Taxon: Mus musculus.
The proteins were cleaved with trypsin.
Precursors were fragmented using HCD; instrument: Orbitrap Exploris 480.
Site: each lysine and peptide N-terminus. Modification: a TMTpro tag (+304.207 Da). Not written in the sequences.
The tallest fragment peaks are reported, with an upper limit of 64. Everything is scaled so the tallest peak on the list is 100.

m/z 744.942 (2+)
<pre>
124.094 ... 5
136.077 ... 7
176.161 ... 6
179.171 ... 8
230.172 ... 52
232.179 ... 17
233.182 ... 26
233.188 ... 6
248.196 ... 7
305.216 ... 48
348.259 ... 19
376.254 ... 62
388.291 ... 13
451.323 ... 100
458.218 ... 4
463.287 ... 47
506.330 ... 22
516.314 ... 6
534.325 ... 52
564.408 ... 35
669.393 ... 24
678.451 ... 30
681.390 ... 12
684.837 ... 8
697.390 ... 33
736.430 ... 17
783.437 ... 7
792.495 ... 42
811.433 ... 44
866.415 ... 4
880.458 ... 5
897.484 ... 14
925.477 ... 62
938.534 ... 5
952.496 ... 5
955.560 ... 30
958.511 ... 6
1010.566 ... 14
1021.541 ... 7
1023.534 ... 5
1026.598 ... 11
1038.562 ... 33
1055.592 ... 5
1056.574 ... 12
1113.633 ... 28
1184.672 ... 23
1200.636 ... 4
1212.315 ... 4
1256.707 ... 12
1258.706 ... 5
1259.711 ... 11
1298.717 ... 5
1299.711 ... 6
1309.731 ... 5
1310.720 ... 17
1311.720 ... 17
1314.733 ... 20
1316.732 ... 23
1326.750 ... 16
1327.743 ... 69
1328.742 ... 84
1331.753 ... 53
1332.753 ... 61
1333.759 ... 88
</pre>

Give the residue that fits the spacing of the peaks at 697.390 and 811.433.
A gap of 114.043 fits asparagine (N), residue mass 114.043.

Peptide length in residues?
Peptide length = 8 residues.

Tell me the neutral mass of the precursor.
1487.869 Da, obtained as 2 × (m/z − 1.00728).

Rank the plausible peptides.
{"ASAYNNLK": "high, 99%"}

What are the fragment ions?
451.323 [y1]; 564.408 [y2]; 678.451 [y3]; 792.495 [y4]; 955.560 [y5]; 1026.598 [y6]; 1113.633 [y7]; 376.254 [b1]; 463.287 [b2]; 534.325 [b3]; 697.390 [b4]; 811.433 [b5]; 925.477 [b6]; 1038.562 [b7]; 938.534 [y5-NH3]; 516.314 [b3-H2O]; 1021.541 [b7-NH3]; 348.259 [a1]; 506.330 [a3]; 669.393 [a4]; 783.437 [a5]; 897.484 [a6]; 1010.566 [a7]; 736.430 [p-NH3(2+)]; 136.077 [Y immonium]; 305.216 [cleaved tag]